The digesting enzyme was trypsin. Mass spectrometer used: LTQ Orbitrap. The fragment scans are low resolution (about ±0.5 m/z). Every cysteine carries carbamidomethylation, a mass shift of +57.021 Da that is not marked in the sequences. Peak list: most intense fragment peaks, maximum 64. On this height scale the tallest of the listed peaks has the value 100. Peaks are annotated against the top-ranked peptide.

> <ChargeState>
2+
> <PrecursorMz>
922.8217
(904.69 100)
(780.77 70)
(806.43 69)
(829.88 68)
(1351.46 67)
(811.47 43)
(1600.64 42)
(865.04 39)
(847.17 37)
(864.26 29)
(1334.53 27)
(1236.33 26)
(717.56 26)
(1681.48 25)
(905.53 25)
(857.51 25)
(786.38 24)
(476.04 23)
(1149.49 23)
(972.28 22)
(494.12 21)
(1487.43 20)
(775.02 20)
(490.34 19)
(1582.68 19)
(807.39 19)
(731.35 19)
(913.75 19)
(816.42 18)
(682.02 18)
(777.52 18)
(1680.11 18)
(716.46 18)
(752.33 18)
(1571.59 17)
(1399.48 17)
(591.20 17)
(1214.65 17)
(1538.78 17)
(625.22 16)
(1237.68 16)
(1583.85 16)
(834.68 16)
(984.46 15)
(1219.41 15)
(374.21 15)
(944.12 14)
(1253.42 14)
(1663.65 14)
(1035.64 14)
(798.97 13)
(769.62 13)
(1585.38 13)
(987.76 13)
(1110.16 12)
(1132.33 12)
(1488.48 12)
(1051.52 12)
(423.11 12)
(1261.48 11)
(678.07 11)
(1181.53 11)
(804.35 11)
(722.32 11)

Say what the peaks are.
y14-H3PO4++ 780.77
y14++ 829.88
y11 1351.46
b8 811.47
b15-H3PO4 1600.64
y11-NH3 1334.53
y10 1236.33
y13++ 786.38
y9 1149.49
b5 494.12
b14-H3PO4 1487.43
y4 490.34
p-H2O++ 913.75
y15-H3PO4++ 816.42
y6 752.33
y13 1571.59
b6-H2O 591.20
y10-NH3 1219.41
y11-H3PO4 1253.42
b14 1585.38
y9-NH3 1132.33
b14-H3PO4 isotope 1488.48
y9-H3PO4 1051.52

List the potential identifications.
DASGYDSDDS[+79.9663]DFDDLK, probability 95%

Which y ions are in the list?
y4, y6, y9, y10, y11, y13 and y14.

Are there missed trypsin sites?
No missed sites.

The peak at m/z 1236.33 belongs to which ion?
The ion observed at m/z 1236.33 is y10. It represents the last 10 residues (SDDSDFDDLK), charge 1+.